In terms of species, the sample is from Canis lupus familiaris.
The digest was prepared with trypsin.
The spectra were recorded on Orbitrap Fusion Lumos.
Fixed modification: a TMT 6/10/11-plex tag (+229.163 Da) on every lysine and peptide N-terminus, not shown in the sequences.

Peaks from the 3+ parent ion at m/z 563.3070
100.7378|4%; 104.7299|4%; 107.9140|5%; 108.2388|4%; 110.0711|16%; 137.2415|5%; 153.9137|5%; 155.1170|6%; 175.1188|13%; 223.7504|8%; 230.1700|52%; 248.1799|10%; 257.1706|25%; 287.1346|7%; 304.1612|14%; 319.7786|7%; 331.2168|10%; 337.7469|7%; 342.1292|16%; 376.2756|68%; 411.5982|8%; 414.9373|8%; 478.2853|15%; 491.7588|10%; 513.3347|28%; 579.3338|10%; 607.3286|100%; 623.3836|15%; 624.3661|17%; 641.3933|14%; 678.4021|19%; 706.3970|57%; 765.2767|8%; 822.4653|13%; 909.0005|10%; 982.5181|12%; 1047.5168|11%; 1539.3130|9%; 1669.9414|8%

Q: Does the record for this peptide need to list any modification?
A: Nope.

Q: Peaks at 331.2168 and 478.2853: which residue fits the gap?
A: The spacing comes out at 147.0685. That corresponds to phenylalanine (F), residue mass 147.0684.

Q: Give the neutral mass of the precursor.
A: 1686.899 Da; that is (m/z − 1.00728) times 3.

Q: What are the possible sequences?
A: TFEVPEDQHK (confidence 99%)

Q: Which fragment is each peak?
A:
376.2756	y(1) +K
513.3347	y(2) +H
257.1706	y(2)++
641.3933	y(3) +Q
982.5181	y(6) +PED
491.7588	y(6)++
331.2168	b(1) +T
478.2853	b(2) +F
607.3286	b(3) +E
706.3970	b(4) +V
1047.5168	b(7) +PED
623.3836	y(3)-H2O
624.3661	y(3)-NH3
579.3338	a(3)
678.4021	a(4)
342.1292	int PED
110.0711	immonium H
230.1700	tag ion

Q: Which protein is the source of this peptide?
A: Complement factor I (CFI, A0A8I3Q318), residues 186 to 195.

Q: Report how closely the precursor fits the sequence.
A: Compared with the calculated m/z (563.3067), the error amounts to +0.5 ppm.